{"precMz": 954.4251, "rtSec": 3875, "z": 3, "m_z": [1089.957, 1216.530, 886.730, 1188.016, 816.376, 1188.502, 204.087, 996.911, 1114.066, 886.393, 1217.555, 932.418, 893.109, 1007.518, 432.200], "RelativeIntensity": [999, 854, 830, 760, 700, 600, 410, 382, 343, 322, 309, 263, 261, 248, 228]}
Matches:
1. FGPGAGPVWMDDVGC[Carbamidomethyl]GGGEQALRDC[Carbamidomethyl]PR (possible)
Precursor neutral mass: 2860.253 Da
Fragment assignments:
432.200 → y3
816.376 → y15 2+
996.911 → y18 2+
1089.957 → y19 2+
1188.016 → y21 2+
1216.530 → y22 2+
886.393 → y25 3+
886.730 → y25 3+ 13C

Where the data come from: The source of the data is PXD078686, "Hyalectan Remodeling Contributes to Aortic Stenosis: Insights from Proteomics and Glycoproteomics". This sample is of Homo sapiens origin. Recorded for this sample: material: aortic valve leaflet; extract: 4 M guanidine hydrochloride extract (core matrisome), deglycosylated. Peptides were generated by digestion with trypsin. The fragmentation method was HCD, and the measurements were made on Q Exactive HF.